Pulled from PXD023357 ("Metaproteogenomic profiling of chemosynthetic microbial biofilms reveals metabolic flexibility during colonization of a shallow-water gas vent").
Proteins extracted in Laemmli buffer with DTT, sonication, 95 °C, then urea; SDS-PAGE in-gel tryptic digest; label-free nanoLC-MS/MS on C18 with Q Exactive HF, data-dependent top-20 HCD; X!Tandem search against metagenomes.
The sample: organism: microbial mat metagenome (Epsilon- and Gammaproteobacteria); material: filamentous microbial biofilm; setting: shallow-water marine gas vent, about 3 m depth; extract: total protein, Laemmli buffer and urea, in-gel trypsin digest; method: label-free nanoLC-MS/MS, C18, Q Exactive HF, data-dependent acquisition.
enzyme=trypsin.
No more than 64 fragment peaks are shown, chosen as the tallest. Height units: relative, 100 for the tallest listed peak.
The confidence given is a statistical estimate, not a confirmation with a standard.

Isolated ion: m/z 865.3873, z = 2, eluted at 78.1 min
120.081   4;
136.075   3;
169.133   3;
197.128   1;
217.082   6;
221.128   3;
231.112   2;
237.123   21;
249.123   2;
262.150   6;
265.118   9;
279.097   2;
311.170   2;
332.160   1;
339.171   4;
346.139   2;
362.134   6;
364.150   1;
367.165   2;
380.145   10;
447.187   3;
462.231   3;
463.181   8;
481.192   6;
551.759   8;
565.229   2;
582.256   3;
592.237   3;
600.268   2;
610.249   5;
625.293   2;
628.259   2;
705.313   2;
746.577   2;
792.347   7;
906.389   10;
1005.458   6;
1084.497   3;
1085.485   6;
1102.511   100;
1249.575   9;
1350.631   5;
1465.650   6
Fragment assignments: no ion series assigned
Best match: none found
Measured neutral mass: 1728.760 Da